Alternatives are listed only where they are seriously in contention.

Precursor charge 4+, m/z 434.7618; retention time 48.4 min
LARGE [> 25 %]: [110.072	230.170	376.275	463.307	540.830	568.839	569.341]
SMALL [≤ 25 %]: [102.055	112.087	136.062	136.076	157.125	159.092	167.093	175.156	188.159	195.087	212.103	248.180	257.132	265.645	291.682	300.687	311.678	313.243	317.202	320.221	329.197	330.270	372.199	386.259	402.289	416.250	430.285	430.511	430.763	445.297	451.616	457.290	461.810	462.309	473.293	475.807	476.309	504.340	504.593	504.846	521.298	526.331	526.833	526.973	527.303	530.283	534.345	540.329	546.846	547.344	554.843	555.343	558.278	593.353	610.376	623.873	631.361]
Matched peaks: y1 +K[+229.1629] 376.275, y2 +S 463.307, y3^2 +H 300.687, y4^2 +G 329.197, b1 +[+229.1629]-S 317.202, b2 +L 430.285, b3 +Y 593.353, b4^2 +K[+229.1629] 475.807, b5^2 +E 540.329, b6^2 +G 568.839, y2-H2O 445.297, y3-H2O^2 291.682, a2 402.289, precursor-NH3^4 430.511, GH-CO internal 167.093, GH internal 195.087, immonium E 102.055, immonium H 110.072, immonium Y 136.076, cleaved tag 230.170, precursor-NH3^4+i 430.763, b5^2+i 540.830
Candidate: [+229.1629]-SLYK[+229.1629]EGHSK[+229.1629]
Estimated confidence: almost certain
Molecular formula: C70[13C]12H133N16[15N]3O21
Calculated monoisotopic mass: 1735.0237 Da
Mass error: -3.2 ppm
Intensity explained: 61%
Bonds covered: 8 of 8

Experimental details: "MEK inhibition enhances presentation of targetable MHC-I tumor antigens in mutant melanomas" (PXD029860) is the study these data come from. Organism: Homo sapiens. The study asks how MEK inhibition changes the repertoire of MHC-I-presented peptides in NRAS or BRAF mutant melanoma cell lines. Quantitative immunopeptidomics, with ubiquitination and protein expression profiling, compared MEK inhibitor-treated cells with controls to find upregulated tumor antigens that can then be targeted with pMHC-specific T cell engagers and antibody drug conjugates. Conditions of this sample: strain: IPC-298; material: melanoma cells. Digest: trypsin. Measured on Orbitrap Exploris 480 (HCD).